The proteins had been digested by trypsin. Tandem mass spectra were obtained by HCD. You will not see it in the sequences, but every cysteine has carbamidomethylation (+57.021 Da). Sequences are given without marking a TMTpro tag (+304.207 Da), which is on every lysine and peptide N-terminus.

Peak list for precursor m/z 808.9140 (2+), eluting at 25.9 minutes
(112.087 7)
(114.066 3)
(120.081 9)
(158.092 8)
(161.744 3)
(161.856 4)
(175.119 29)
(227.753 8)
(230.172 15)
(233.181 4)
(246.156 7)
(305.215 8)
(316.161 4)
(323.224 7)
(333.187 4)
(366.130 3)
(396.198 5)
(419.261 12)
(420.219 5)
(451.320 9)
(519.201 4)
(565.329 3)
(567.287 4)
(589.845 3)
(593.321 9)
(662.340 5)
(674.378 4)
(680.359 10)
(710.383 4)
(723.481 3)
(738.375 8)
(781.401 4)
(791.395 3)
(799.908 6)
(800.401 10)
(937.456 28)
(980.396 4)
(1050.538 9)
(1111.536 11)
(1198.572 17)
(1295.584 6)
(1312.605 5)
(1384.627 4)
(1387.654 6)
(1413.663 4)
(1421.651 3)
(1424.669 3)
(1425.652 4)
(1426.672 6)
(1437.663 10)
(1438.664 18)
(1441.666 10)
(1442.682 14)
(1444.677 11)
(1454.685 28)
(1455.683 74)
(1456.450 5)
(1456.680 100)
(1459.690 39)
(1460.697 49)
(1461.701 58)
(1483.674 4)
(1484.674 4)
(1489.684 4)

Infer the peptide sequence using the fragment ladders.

The neutral mass is 1615.813 Da for the 2+ precursor at m/z 808.9140.

We read the y series from the C-terminus, starting from water plus a proton (19.018):
y1 175.119: +156.101 = R
y2 246.156: +71.037 = A
y3 333.187: +87.031 = S
y4 420.219: +87.032 = S
y5 567.287: +147.068 = F
y(n) 1111.536: +544.249 = an unassigned stretch
y(n) 1198.572: +87.036 = S
Spacing between the final y ion and MH+: 418.25 = N with the terminal +304.21

b series | from N-terminus | start H+ (1.007):
b1 419.261: +418.254 = N with the terminal +304.21
b3 593.321: +174.060 = possibly S + S
b4 680.359: +87.038 = S
b6 937.456: +257.097 = a gap (could be A + W, or C(+57.02) + P, or E + Q, in either order)
b7 1050.538: +113.082 = L/I

Across the two ladders, b 593.321 to the complement of y 1111.536: 87.03 = S

Putting the steps together: NSSS{257.097}LFSSAR. This is not a full sequence. Each L may be isoleucine.

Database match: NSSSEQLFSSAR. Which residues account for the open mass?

Gap 257.097 -> EQ (257.101)
Calculated mass 1615.813 Da; observed 1615.813 Da.

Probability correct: 99%
Ion assignments: {"112.09": "immonium R-NH3", "120.08": "immonium F", "158.09": "y1-NH3", "175.12": "y1", "246.16": "y2", "305.22": "whole tag", "316.16": "y3-NH3", "333.19": "y3", "419.26": "b1", "420.22": "y4", "565.33": "a3", "567.29": "y5", "593.32": "b3", "662.34": "b4-H2O", "680.36": "b4", "799.91": "precursor-H2O++", "800.40": "precursor-NH3++", "937.46": "b6", "1050.54": "b7", "1111.54": "y10", "1198.57": "y11"}